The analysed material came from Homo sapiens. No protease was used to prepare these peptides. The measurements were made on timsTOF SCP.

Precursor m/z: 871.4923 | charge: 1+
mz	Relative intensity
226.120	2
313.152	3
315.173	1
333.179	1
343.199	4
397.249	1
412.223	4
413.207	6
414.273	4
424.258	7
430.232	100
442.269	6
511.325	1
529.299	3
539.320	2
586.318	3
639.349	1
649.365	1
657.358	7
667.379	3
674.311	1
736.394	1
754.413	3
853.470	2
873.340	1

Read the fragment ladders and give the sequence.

The precursor at m/z 871.4923 with charge 1+ has a neutral mass of 870.485 Da.

y series, read from the C-terminus, beginning at water plus a proton (19.018):
y 333.179: +314.161 = a gap that fits K + W (order open)
y 430.232: +97.053 = P
y 529.299: +99.067 = V
y 586.318: +57.019 = G
y 657.358: +71.040 = A
MH+ exceeds the last y ion by 214.13, corresponding to a gap that fits L/I + T (order open)

Start at 1.007 (a proton) and follow the b series from the N-terminus:
b 343.199: +342.192 = a gap that fits R + W (order open)
b 442.269: +99.070 = V
b 539.320: +97.051 = P
b 667.379: +128.059 = Q
b 754.413: +87.034 = S
How far from the last b ion to MH+ minus water? 99.07 = V

These steps get as far as [gap 214.13]AGVPQSV, leaving the gaps open.

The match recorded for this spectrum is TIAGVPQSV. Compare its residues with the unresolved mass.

TI weighs 214.132, for the gap of 214.13.
Peptide mass: 870.481 Da (calculated).

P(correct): 99%
Peak annotations:
y3 +QSV: 333.179
y4 +P: 430.232
y5 +V: 529.299
y6 +G: 586.318
y7 +A: 657.358
b4: 343.199
b5 +V: 442.269
b6 +P: 539.320
b7 +Q: 667.379
b8 +S: 754.413
y3-H2O: 315.173
y4-H2O: 412.223
y4-NH3: 413.207
y7-H2O: 639.349
b5-H2O: 424.258
b7-H2O: 649.365
b8-H2O: 736.394
a5: 414.273
a6: 511.325
int. PQ: 226.120
int. PQS: 313.152